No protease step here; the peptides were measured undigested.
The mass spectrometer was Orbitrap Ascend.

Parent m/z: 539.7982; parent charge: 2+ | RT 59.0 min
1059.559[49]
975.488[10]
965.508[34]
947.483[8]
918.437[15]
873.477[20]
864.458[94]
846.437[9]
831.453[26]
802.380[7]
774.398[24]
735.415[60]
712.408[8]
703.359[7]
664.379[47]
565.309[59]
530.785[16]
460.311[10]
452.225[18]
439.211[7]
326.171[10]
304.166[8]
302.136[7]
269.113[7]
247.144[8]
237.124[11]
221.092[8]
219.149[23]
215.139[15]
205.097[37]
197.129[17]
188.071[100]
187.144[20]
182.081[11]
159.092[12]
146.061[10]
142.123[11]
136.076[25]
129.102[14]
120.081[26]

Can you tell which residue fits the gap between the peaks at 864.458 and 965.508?
The spacing of 101.050 matches threonine (T), whose residue mass is 101.048.

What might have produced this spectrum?
* LTEAVLNRY, probability 99%

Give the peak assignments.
[(182.081, "y(1)"), (452.225, "y(3)"), (565.309, "y(4)"), (664.379, "y(5)"), (735.415, "y(6)"), (864.458, "y(7)"), (965.508, "y(8)"), (215.139, "b(2)"), (197.129, "b(2)-H2O"), (326.171, "b(3)-H2O"), (187.144, "a(2)"), (302.136, "internal TEA"), (136.076, "Y immonium")]

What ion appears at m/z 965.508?
It is y(8) at m/z 965.508: the last 8 residues (TEAVLNRY), charge 1+.

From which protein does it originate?
Kinesin-like protein KIF26B (KIF26B, Q2KJY2), residues 346 to 354.